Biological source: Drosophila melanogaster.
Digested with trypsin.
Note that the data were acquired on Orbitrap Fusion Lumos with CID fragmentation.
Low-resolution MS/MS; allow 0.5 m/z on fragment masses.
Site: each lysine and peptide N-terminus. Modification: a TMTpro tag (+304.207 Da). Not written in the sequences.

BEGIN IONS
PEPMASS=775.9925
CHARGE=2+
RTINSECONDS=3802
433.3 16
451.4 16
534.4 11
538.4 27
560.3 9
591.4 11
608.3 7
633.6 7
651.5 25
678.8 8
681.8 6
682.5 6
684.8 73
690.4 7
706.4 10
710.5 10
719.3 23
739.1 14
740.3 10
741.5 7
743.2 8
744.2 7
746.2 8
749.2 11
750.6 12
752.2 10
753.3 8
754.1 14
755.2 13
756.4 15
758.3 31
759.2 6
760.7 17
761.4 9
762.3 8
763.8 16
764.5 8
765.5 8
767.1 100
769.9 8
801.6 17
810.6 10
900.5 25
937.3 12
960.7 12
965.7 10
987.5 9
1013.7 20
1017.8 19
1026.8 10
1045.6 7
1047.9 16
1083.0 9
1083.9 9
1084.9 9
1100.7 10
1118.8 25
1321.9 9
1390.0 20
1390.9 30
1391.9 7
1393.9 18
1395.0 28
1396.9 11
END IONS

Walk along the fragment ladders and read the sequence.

The neutral mass is 1549.970 Da for the 2+ precursor at m/z 775.9925.

Reading the y ions from the C-terminus, with water plus a proton (19.018) as the start:
y1 451.4: +432.4 = K(+304.21)
y2 538.4: +87.0 = S
y3 651.5: +113.1 = L/I
y4 750.6: +99.1 = V
y6 960.7: +210.1 = perhaps L/I + P (order unknown)
y7 1017.8: +57.1 = G
y8 1118.8: +101.0 = T
Last y ion to whole peptide (MH+): 432.2 = Q with the terminal +304.21

b series read N-terminus first; origin at a proton (1.007):
b1 433.3: +432.3 = Q with the terminal +304.21
b2 534.4: +101.1 = T
b3 591.4: +57.0 = G
b5 801.6: +210.2 = perhaps L/I + P (order unknown)
b6 900.5: +98.9 = V
b7 1013.7: +113.2 = L/I
b8 1100.7: +87.0 = S
Remainder from the last b ion to MH+ minus water: 432.3 = K(+304.21)

These singly charged ions give only part of the sequence: QTG<gap 210.2>VLSK. Mass does not tell L from I, so L stands for either.

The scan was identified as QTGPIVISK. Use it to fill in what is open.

- PI: calculated 210.137, observed 210.2
Whole peptide: calculated 1549.969 Da, measured 1549.970.

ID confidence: confident
Peak annotations: b1 = 433.3, y1 = 451.4, b2 = 534.4, y2 = 538.4, b3 = 591.4, y3 = 651.5, y4 = 750.6, precursor-18^2 = 767.1, b5 = 801.6, b6 = 900.5, y6 = 960.7, b7 = 1013.7, y7 = 1017.8, b8 = 1100.7, y8 = 1118.8